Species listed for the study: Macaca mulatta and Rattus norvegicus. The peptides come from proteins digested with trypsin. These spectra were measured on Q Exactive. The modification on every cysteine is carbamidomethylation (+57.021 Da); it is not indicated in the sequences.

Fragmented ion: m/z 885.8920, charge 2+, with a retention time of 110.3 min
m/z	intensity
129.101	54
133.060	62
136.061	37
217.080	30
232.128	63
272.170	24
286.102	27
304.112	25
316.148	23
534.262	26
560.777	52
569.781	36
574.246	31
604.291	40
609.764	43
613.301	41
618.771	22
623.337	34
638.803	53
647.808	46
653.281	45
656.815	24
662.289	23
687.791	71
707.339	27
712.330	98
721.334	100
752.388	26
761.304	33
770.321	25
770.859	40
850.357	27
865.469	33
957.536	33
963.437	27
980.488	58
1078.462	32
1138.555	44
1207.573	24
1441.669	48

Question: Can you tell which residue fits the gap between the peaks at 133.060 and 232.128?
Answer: Observed difference: 99.068. Matching residue: valine (V). Residue mass: 99.068.

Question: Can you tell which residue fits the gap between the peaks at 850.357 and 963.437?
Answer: Subtraction gives 113.080, which matches the residue mass of leucine or isoleucine (L/I) (113.084).

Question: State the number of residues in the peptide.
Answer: 15 amino acid residues.

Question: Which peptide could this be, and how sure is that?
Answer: FRIS(+79.97)HELDSASSEVN (prob. 99%)

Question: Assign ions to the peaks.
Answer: [(721.334, "b13-H3PO4++"), (232.128, "y2+"), (133.060, "y1+"), (980.488, "b8-H3PO4+"), (1441.669, "b13-H3PO4+"), (653.281, "b11-H2O++"), (1138.555, "b10-H3PO4+"), (609.764, "b10-H2O++"), (613.301, "b11-H3PO4++"), (569.781, "b10-H3PO4++"), (623.337, "b5-H3PO4+"), (865.469, "b7-H3PO4+"), (1078.462, "b8+"), (574.246, "b9-H2O++"), (217.080, "internal SE"), (963.437, "b7+"), (850.357, "b6+"), (286.102, "internal SSE-H2O"), (534.262, "b9-H3PO4++"), (770.321, "b13++"), (304.112, "internal SSE"), (656.815, "b12-H3PO4++"), (662.289, "b11++"), (316.148, "internal LDS"), (618.771, "b10++")]

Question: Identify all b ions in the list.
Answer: b6, b7, b8, b10, b11 and b13.

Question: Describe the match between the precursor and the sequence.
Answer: The calculated value is m/z 885.8884, and the resulting error is +4.1 ppm.

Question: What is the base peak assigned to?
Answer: m/z 721.334 is identified as b13-H3PO4++, representing the first 13 residues (FRISHELDSASSE), charge 2+ after loss of phosphoric acid.